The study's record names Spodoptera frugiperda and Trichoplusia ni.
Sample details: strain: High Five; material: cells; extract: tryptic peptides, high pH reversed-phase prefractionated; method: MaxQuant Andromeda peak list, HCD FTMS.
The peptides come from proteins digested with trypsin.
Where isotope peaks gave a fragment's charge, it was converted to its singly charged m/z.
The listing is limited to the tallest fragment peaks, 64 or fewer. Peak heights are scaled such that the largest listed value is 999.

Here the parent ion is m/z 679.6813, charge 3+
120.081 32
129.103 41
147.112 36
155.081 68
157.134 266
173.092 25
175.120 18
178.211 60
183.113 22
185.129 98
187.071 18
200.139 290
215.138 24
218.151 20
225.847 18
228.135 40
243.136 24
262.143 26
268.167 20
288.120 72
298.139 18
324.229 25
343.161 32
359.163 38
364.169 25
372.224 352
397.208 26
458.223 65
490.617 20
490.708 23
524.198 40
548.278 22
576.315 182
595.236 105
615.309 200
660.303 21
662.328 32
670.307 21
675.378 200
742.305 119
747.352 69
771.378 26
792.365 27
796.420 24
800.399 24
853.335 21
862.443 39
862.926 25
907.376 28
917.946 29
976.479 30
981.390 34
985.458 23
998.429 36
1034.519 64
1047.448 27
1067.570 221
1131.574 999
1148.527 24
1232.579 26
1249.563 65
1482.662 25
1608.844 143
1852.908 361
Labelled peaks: y1 +K (147.112), y2 +A (218.151), y4 +PG (372.224), y6 +GF (576.315), y7 +V (675.378), y15 (1608.844), y16(2+) +D (862.443), y17 +E (1852.908), b2 +AL (185.129), b8 (976.479), b10 +N[Deamidated]G (1148.527), b11 +T (1249.563), y1-18 (129.103), y2-18 (200.139), y15-17(2+) (796.420), y17-18(2+) (917.946), a2 (157.134), immonium F (120.081)
Candidate: ALEDYRIDN[Deamidated]GTIVGFPGAK [90%]
PTMs: deamidation on N9
Elemental formula: C91H141N23O30
Calculated monoisotopic mass: 2036.0215 Da
Precursor mass error: +0.3 ppm
Organism: Trichoplusia ni